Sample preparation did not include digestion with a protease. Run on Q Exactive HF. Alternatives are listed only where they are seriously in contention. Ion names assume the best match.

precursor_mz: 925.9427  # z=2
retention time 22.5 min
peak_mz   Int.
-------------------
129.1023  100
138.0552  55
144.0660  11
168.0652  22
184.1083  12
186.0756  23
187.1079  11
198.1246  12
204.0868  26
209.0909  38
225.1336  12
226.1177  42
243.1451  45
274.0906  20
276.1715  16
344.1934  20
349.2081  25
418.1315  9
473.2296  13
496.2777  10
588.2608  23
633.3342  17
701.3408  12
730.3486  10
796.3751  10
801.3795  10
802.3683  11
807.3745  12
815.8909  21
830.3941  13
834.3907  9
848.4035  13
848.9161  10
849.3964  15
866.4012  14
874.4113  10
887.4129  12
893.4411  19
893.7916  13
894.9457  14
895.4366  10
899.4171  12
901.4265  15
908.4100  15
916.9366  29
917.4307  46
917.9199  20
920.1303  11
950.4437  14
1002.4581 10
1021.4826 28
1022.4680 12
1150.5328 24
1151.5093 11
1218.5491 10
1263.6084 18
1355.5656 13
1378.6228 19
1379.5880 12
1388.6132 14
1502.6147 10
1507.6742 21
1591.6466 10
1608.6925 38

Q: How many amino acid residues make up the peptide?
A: The peptide has 16 residues.

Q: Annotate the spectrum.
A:
ion	m/z
y_3 +KTT	349.2081
y_4 +F	496.2777
y_5 +H	633.3342
y_7 +SE	849.3964
y_8 +T	950.4437
y_9 +A	1021.4826
y_10 +E	1150.5328
y_11 +L	1263.6084
y_12 +D	1378.6228
y_13 +E	1507.6742
b_2 +NK	243.1451
b_3 +T	344.1934
b_4 +E	473.2296
b_5 +D	588.2608
b_6 +L	701.3408
b_7 +E	830.3941
b_8 +A	901.4265
b_9 +T	1002.4581
b_11 +SE	1218.5491
b_14^2+ +HFK	815.8909
b_15^2+ +T	866.4012
y_14-17^2+	796.3751
b_2-18	225.1336
b_2-17	226.1177
b_14-17^2+	807.3745
precursor-18^2+	916.9366
precursor-17^2+	917.4307
internal FK	276.1715

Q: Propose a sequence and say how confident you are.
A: NKTEDLEATSEHFKTT (secure)

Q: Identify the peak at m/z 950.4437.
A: Identity of m/z 950.4437: y_8 - the last 8 residues (TSEHFKTT), charge 1+.

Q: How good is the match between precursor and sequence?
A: By calculation the m/z is 925.9420, which means an error of +0.8 ppm.

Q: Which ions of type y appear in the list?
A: y3, y4, y5, y7, y8, y9, y10, y11, y12 and y13.

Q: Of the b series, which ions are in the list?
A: b2, b3, b4, b5, b6, b7, b8, b9, b11, b14 and b15.